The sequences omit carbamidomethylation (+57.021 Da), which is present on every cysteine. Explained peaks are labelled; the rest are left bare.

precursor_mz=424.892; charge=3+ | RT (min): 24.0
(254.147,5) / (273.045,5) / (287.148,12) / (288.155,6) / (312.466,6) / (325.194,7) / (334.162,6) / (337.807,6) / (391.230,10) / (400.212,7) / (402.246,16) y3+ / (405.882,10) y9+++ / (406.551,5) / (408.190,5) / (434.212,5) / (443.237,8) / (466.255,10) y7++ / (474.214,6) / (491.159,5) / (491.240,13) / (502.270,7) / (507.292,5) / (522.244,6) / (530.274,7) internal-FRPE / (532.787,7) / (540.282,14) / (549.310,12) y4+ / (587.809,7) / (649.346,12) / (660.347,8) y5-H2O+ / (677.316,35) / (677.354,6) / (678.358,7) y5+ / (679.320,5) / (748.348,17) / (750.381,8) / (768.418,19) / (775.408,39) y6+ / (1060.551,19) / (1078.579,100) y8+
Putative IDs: {"GHFRPEFLNR": "99%"}
Molecular formula: C58H85N19O14; Theoretical neutral mass: 1271.6523 Da; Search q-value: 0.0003; Organism: Caulobacter vibrioides; Precursor neutral mass: 1271.654 Da; Stretches of unproven order: L8-R10

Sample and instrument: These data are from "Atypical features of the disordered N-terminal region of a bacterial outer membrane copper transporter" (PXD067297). Species of origin: Caulobacter vibrioides NA1000. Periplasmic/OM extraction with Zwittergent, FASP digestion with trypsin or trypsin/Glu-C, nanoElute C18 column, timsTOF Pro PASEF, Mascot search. The proteins underwent trypsin digestion. Acquisition was done on timsTOF Pro.